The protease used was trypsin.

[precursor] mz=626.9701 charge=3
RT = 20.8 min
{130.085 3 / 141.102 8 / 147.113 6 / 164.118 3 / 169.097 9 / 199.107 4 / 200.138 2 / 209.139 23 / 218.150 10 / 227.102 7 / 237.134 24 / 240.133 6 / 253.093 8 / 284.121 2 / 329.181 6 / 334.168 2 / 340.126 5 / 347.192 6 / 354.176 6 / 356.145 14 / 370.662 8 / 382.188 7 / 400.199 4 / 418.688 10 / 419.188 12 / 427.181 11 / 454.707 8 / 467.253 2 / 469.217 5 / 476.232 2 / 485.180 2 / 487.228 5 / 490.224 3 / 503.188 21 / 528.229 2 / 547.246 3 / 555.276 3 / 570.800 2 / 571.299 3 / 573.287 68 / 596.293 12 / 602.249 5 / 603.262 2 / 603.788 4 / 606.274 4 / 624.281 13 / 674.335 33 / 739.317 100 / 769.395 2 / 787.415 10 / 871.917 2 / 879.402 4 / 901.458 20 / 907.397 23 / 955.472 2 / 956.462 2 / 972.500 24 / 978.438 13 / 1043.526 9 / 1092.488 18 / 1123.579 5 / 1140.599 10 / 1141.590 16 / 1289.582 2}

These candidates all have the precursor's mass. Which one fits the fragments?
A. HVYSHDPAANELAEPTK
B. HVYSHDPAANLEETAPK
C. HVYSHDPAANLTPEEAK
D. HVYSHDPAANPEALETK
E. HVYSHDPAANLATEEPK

Final answer: C, HVYSHDPAANLTPEEAK. Matching the b and y ions to the spectrum gives 16 for A, 17 for B, 21 for C, 16 for D and 17 for E.

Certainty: high, 99%
Labelled peaks: 130.085: y1-17; 141.102: internal-PA-28; 147.113: y1; 169.097: internal-PA; 199.107: internal-TP; 200.138: y2-18; 209.139: a2; 218.150: y2; 227.102: internal-PE; 237.134: b2; 240.133: internal-PAA; 253.093: internal-HD; 284.121: internal-DPA; 329.181: y3-18; 340.126: internal-SHD; 347.192: y3; 354.176: internal-PAAN; 356.145: internal-PEE; 382.188: b3-18; 400.199: b3; 418.688: b7^2+; 427.181: internal-PEEA; 469.217: b4-18; 476.232: y4; 487.228: b4; 503.188: internal-YSHD; 555.276: y5-18; 570.800: y11^2+; 573.287: y5; 596.293: a5; 606.274: b5-18; 624.281: b5; 674.335: y6; 739.317: b6; 769.395: y7-18; 787.415: y7; 901.458: y8; 907.397: b8; 955.472: y9-17; 972.500: y9; 978.438: b9; 1043.526: y10; 1092.488: b10; 1123.579: y11-17; 1140.599: y11; 1289.582: b12-17